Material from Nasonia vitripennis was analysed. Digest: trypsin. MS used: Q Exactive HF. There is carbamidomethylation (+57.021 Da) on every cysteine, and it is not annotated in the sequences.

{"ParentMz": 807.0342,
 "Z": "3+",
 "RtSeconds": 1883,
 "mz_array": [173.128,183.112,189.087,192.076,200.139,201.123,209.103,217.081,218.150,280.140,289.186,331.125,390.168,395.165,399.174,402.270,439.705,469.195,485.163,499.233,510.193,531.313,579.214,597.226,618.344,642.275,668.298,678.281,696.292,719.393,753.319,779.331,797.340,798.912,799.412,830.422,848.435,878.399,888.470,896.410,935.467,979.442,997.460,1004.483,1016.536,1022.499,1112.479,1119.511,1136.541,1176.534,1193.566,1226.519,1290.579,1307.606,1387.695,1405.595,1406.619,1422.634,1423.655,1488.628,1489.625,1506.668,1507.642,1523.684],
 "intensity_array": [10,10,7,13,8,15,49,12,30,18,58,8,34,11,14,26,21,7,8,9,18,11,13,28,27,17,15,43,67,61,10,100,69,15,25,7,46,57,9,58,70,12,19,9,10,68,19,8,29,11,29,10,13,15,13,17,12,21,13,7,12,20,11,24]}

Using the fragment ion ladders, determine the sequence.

The 3+ precursor at m/z 807.0342 corresponds to a neutral mass of 2418.081 Da.

y fragments, read from the C-terminus, starting with one water and one proton (19.018):
y2 218.150: +199.132 = a gap that may be A + K (this step gives no order)
y3 289.186: +71.036 = A
y4 402.270: +113.084 = L/I
y5 531.313: +129.043 = E
y6 618.344: +87.031 = S
y7 719.393: +101.049 = T
y8 848.435: +129.042 = E
y9 935.467: +87.032 = S
y10 1022.499: +87.032 = S
y11 1136.541: +114.042 = N
y12 1193.566: +57.025 = G
y13 1307.606: +114.040 = N
y14 1422.634: +115.028 = D
y15 1523.684: +101.050 = T
Beyond the last y ion, up to the whole peptide (MH+): 895.40 = a stretch that the mass alone does not identify

Take a proton (1.007) as the start and read the b series from the N-terminus:
b2 209.103: +208.096 = a gap that may be A + H (this step gives no order)
b3 280.140: +71.037 = A
b4 395.165: +115.025 = D
b5 510.193: +115.028 = D
b6 597.226: +87.033 = S
b7 696.292: +99.066 = V
b8 797.340: +101.048 = T
b9 896.410: +99.070 = V
b10 997.460: +101.050 = T
b11 1112.479: +115.019 = D
b12 1226.519: +114.040 = N

These steps get as far as <208.096>ADDSVTVTDNGNSSETSELA<199.132>, leaving the gaps open. I and L are not distinguished.

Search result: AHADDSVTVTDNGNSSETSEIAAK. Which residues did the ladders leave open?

AH weighs 208.096, for the gap of 208.096.
AK weighs 199.132, for the gap of 199.132.
Total: 2418.078 Da calculated, 2418.081 Da from the precursor.

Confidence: confident, 99%
Peak identities: y2+ (218.150) | y3+ (289.186) | y4+ (402.270) | y5+ (531.313) | y6+ (618.344) | y7+ (719.393) | y8+ (848.435) | y9+ (935.467) | y10+ (1022.499) | y11+ (1136.541) | y12+ (1193.566) | y13+ (1307.606) | y14+ (1422.634) | y15+ (1523.684) | b2+ (209.103) | b3+ (280.140) | b4+ (395.165) | b5+ (510.193) | b6+ (597.226) | b7+ (696.292) | b8+ (797.340) | b8++ (399.174) | b9+ (896.410) | b10+ (997.460) | b10++ (499.233) | b11+ (1112.479) | b12+ (1226.519) | b13++ (642.275) | y2-H2O+ (200.139) | y2-NH3+ (201.123) | y8-H2O+ (830.422) | y10-H2O+ (1004.483) | y11-NH3+ (1119.511) | y12-NH3+ (1176.534) | y13-NH3+ (1290.579) | y14-NH3+ (1405.595) | b6-H2O+ (579.214) | b7-H2O+ (678.281) | b8-H2O+ (779.331) | b8-H2O++ (390.168) | b9-H2O+ (878.399) | b9-H2O++ (439.705) | b10-H2O+ (979.442) | a7+ (668.298) | internal TS (189.087) | internal TD (217.081) | internal TDN (331.125)